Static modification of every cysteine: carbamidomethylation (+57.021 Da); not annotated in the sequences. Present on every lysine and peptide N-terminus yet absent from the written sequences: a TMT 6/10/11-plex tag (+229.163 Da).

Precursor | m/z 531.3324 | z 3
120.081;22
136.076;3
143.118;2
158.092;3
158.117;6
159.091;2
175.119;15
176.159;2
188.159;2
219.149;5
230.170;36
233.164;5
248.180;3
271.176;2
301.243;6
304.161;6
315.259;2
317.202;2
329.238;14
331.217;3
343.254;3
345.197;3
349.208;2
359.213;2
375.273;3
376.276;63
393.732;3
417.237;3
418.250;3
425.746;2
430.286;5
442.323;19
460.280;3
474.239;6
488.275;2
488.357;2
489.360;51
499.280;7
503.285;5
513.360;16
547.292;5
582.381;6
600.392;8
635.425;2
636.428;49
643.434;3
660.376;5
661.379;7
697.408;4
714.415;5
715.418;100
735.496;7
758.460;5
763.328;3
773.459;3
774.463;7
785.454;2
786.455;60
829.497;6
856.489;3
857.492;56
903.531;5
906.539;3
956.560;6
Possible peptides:
1. VLASDAAVFLK (99%)
Molecular formula: C69[13C]8H128N14[15N]2O19 | Precursor error: +0.2 ppm | Matched intensity: 76% | Bonds covered: 10 of 10 | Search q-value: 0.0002
Fragment ions:
| m/z | ion |
|---|---|
| 376.276 | y1 +K |
| 489.360 | y2 +L |
| 636.428 | y3 +F |
| 735.496 | y4 +V |
| 329.238 | b1 +V |
| 442.323 | b2 +L |
| 513.360 | b3 +A |
| 600.392 | b4 +S |
| 715.418 | b5 +D |
| 786.455 | b6 +A |
| 857.492 | b7 +A |
| 956.560 | b8 +V |
| 582.381 | b4-H2O |
| 697.408 | b5-H2O |
| 301.243 | a1 |
| 758.460 | a6 |
| 829.497 | a7 |
| 120.081 | imm. F |
| 230.170 | cleaved tag |

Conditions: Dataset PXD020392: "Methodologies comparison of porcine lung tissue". This sample is of Sus scrofa domesticus origin. Recorded for this sample: material: lung tissue; tmt mix: control and hydrogen sulfide inhalation lung samples; fraction: fraction 4. Digestion was done with trypsin. Fragmentation was carried out by HCD, with Orbitrap Fusion Lumos as the instrument.